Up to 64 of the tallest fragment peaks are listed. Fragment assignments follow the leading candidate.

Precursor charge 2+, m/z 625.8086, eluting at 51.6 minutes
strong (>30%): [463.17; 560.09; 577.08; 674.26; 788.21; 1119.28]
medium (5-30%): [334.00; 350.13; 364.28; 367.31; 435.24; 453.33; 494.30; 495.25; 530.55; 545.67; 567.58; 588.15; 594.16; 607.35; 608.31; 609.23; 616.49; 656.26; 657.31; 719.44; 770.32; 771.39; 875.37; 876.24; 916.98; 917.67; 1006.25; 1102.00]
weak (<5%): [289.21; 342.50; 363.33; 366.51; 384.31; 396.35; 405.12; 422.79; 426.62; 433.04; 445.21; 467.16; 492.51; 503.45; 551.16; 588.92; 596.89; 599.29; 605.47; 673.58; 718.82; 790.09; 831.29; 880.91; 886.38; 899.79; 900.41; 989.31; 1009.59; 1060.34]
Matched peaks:
  334.00 b3
  435.24 a4
  463.17 y4 or b4
  560.09 b5-NH3 or y5-NH3
  577.08 y5 or b5
  616.49 precursor-H2O²⁺
  656.26 b6-H2O or y6-H2O
  674.26 y6
  770.32 b7-H2O or y7-H2O
  788.21 y7
  875.37 b8
  989.31 b9-NH3
  1006.25 b9
  1119.28 b10
Proposed sequence: GYIENPNSMLL (99%)
Modified residues: none
Calculated monoisotopic mass: 1249.6013 Da
Bond coverage: 6 of 10
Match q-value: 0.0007
Protein match: Acetyltransferase component of pyruvate dehydrogenase complex (Os02g0105200, B9F1Q4)
Taxon: Oryza sativa
Observed mass: 1249.603 Da
Order not shown by the fragments: G1-I3, P6-S8

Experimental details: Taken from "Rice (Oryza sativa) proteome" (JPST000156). Source species: Oryza sativa. Tryptic digests of cultured rice cell proteins, optionally fractionated by SCX or IEF; nanoLC-MS/MS on an LTQ Orbitrap hybrid ion trap-orbitrap. The sample: material: undifferentiated cultured cells; extract: tryptic digest; fraction: SCX flow-through. Protease: trypsin. Mass spectrometer LTQ Orbitrap, fragmentation CID. Expect fragment mass errors of up to 0.5 m/z.